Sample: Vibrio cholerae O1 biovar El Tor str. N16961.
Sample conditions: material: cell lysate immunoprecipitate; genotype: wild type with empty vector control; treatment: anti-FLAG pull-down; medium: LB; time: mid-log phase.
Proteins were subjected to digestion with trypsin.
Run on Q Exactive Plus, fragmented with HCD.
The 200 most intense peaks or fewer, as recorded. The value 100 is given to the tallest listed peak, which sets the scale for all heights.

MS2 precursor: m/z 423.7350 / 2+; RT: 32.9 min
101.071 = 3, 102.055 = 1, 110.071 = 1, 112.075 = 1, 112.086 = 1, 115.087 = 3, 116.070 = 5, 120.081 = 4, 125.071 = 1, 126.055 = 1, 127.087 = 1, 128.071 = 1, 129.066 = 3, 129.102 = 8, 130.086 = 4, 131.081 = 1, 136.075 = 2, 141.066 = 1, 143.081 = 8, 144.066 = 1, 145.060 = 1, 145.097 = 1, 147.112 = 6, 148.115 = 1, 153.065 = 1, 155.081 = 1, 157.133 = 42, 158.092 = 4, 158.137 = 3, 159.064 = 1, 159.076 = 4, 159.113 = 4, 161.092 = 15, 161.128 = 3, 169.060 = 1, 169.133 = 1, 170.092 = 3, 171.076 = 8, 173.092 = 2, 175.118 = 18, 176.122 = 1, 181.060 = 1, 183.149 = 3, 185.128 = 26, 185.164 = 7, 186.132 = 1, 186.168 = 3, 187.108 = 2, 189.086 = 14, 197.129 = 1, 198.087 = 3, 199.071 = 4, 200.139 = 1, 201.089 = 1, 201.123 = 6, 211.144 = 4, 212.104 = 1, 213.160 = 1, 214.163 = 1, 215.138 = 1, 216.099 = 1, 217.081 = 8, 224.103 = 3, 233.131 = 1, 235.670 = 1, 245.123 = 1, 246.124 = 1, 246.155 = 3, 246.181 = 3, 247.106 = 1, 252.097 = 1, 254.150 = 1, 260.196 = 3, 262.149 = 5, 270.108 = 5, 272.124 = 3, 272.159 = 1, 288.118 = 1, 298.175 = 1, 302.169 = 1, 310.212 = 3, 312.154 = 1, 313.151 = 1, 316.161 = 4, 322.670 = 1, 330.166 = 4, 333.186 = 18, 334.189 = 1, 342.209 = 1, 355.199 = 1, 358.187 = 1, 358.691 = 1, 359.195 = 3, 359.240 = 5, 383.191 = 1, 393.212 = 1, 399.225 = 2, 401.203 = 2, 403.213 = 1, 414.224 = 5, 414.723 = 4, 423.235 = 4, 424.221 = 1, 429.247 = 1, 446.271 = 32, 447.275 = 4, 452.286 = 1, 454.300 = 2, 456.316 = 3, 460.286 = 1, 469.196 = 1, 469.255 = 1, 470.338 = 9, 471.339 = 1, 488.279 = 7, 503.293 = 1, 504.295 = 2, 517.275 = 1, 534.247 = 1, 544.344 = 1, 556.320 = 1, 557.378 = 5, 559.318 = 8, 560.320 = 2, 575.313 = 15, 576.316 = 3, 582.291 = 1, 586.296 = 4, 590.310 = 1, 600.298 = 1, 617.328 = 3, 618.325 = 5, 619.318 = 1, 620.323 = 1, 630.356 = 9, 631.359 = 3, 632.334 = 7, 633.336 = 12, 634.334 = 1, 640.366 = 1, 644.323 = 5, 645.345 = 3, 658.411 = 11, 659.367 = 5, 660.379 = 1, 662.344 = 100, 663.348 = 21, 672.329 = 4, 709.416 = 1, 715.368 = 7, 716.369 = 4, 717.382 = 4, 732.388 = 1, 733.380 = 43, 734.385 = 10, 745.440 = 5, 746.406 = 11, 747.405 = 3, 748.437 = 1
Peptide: LASEIASR
Posterior probability: 0.99
Modified residues: none
Molecular formula: C35H63N11O13
Calculated monoisotopic mass: 845.4607 Da
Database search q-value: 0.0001
Protein's organism: Vibrio cholerae
Order not shown by the fragments: none
Ion assignments: 102.055 (immonium E); 112.086 (immonium R-NH3); 131.081 (internal AS-CO); 141.066 (internal AS-H2O); 157.133 (a2); 158.092 (y1-NH3); 158.137 (a2 M+1); 159.076 (internal AS); 175.118 (y1); 176.122 (y1 M+1); 185.128 (b2); 186.132 (b2 M+1); 189.086 (internal SE-CO); 199.071 (internal SE-H2O); 217.081 (internal SE); 245.123 (y2-NH3); 254.150 (b3-H2O); 262.149 (y2); 270.108 (internal ASE-H2O); 272.159 (b3); 288.118 (internal ASE); 312.154 (internal SEI-H2O); 316.161 (y3-NH3); 322.670 (y6-H2O++); 330.166 (internal SEI); 333.186 (y3); 334.189 (y3 M+1); 358.187 (y7-H2O++); 358.691 (y7-H2O++ M+1); 383.191 (b4-H2O); 401.203 (b4); 429.247 (y4-NH3); 446.271 (y4); 447.275 (y4 M+1); 575.313 (y5); 576.316 (y5 M+1); 662.344 (y6); 663.348 (y6 M+1); 715.368 (y7-H2O); 716.369 (y7-H2O M+1); 733.380 (y7); 734.385 (y7 M+1)